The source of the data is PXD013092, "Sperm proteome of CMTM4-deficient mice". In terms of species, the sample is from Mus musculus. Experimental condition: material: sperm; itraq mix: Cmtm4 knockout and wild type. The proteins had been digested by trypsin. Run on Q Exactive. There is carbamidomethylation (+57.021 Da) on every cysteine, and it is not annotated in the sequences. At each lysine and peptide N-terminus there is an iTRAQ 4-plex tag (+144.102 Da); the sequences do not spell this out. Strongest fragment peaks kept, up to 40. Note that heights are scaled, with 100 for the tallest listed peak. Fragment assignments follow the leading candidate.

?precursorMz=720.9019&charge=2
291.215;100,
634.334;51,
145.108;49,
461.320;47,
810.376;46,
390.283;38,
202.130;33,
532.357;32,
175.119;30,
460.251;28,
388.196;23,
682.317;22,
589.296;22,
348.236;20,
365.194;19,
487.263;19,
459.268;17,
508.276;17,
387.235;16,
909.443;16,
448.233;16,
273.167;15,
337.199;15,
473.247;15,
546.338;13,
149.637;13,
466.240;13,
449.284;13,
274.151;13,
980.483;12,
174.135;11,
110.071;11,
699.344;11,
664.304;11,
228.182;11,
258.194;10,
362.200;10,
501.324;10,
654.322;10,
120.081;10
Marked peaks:
- y1 +K, 291.215
- y2 +V, 390.283
- y3 +A, 461.320
- y4 +A, 532.357
- b1 +G, 202.130
- b2 +Y, 365.194
- b3 +T, 466.240
- b5 +SE, 682.317
- b6 +Q, 810.376
- b7 +V, 909.443
- b8 +A, 980.483
- b3-H2O, 448.233
- b5-H2O, 664.304
- a1, 174.135
- a2, 337.199
- a5, 654.322
- whole tag, 145.108
Best match: GYTSEQVAAVK, 99%
Theoretical neutral mass: 1439.7864 Da | Precursor neutral mass: 1439.789 Da | Order not shown by the fragments: S4-E5